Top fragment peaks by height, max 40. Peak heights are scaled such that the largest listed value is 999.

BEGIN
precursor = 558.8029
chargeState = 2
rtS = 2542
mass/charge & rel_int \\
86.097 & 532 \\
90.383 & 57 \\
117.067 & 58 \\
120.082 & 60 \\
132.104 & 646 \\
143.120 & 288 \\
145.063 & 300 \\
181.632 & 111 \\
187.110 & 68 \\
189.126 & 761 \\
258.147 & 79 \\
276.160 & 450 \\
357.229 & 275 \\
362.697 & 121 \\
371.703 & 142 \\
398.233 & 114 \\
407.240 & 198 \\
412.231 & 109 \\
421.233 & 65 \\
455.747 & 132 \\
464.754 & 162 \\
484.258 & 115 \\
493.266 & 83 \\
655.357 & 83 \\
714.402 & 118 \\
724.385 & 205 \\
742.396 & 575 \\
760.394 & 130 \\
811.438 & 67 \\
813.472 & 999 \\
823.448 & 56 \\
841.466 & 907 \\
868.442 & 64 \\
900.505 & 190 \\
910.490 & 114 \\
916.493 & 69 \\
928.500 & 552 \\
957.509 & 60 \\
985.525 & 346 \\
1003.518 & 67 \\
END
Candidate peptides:
1. LSRPGSGSVSGL | very strong, 99%
Mods: none
Monoisotopic mass: 1115.5935 Da
Bond coverage: 8 of 11
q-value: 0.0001
Measured neutral mass: 1115.591 Da
Peak labels:
mz,ion
86.097,immonium L/I
117.067,internal GS-CO
132.104,y1
145.063,internal GS
187.110,internal SV
189.126,y2
258.147,y3-H2O
276.160,y3
357.229,b3
362.697,b8-H2O++
371.703,b8++
412.231,b9-H2O++
421.233,b9++
455.747,b10-H2O++
464.754,b10++
484.258,b11-H2O++
493.266,b11++
655.357,b7
714.402,a8
724.385,b8-H2O
742.396,b8
760.394,y9
813.472,a9
823.448,b9-H2O
841.466,b9
900.505,a10
910.490,b10-H2O
916.493,y10
928.500,b10
985.525,b11
1003.518,y11

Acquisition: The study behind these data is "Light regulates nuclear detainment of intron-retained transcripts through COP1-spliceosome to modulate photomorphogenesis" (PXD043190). Source organism: Arabidopsis thaliana. The sample: genotype: DCS1 overexpression (YFP tag); treatment: immunoprecipitation bait DCS1 (YFP tag). Digest: trypsin. The measurements used Orbitrap Fusion as the mass spectrometer and HCD for fragmentation.